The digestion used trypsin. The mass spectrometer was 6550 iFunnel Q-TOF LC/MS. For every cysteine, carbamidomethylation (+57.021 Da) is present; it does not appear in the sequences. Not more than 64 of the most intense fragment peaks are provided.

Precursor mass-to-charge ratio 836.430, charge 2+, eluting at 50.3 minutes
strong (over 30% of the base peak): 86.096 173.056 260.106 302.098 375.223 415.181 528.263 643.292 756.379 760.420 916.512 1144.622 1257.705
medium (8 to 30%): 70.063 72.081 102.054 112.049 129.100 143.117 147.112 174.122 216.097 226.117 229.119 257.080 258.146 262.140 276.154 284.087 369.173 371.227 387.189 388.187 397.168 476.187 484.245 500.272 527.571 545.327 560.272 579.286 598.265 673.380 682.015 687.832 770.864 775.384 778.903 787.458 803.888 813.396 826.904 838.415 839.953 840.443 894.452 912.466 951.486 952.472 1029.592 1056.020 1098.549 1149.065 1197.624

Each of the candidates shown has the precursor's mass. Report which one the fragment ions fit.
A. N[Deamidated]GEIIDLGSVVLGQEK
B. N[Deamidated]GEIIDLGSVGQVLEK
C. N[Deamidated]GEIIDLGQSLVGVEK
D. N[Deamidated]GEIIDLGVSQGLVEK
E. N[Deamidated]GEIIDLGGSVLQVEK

D, sequence N[Deamidated]GEIIDLGVSQGLVEK. Count the b and y ions that match: 15 for A, 14 for B, 14 for C, 18 for D and 14 for E.

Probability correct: 90%
Ion assignments: 72.081 is imm(V), 86.096 is imm(L/I), 102.054 is imm(E), 129.100 is y1-H2O+, 147.112 is y1+, 173.056 is b2+, 216.097 is internal SQ, 229.119 is internal ID, 258.146 is y2-H2O+, 276.154 is y2+, 284.087 is b3-H2O+, 302.098 is b3+, 375.223 is y3+, 387.189 is a4+, 397.168 is b4-H2O+, 415.181 is b4+, 500.272 is a5+, 528.263 is b5+, 545.327 is y5+, 643.292 is b6+, 673.380 is y6+, 756.379 is b7+, 760.420 is y7+, 813.396 is b8+, 894.452 is b9-H2O+, 912.466 is b9+, 916.512 is y9+, 1029.592 is y10+, 1144.622 is y11+, 1257.705 is y12+